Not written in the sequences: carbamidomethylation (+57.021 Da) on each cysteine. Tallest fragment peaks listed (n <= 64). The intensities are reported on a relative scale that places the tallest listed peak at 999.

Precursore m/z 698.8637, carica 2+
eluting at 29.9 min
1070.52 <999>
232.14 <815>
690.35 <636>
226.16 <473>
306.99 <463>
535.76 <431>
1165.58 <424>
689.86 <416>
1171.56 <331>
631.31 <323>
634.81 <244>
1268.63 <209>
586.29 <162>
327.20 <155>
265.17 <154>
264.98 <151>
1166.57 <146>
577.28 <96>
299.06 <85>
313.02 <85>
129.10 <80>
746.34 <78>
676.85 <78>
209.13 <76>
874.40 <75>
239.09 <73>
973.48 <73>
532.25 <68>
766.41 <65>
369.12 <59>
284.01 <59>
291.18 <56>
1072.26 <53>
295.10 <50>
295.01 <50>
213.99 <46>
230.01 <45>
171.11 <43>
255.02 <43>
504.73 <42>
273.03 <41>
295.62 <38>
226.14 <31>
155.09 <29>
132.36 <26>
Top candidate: KPTPVQDVQGDGR (99%)
PTMs: none; Molecular formula: C58H97N19O21; Mass error: +1.6 ppm; Matched intensity: 75%; Bond coverage: 9 of 12; Source protein: Platelet-activating factor acetylhydrolase IB subunit alpha1 (PAFAH1B3, Q15102); Residues: 10-22; Neutral mass: 1395.713 Da; Order not fixed by the main ion series: Q9-D11, G12-R13
Fragment matches:
  1070.52 y10
  232.14 y2
  690.35 precursor-NH3(2+)
  226.16 b2
  535.76 y10(2+)
  1165.58 b11
  689.86 precursor-H2O(2+)
  1171.56 y11
  631.31 y6
  634.81 y12(2+)
  1268.63 y12
  586.29 y11(2+)
  327.20 b3
  577.28 y11-H2O(2+)
  746.34 y7
  209.13 b2-NH3
  874.40 y8
  973.48 y9
  532.25 y5
  766.41 b7

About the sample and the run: Taxonomy: Homo sapiens. Precursors were fragmented using HCD.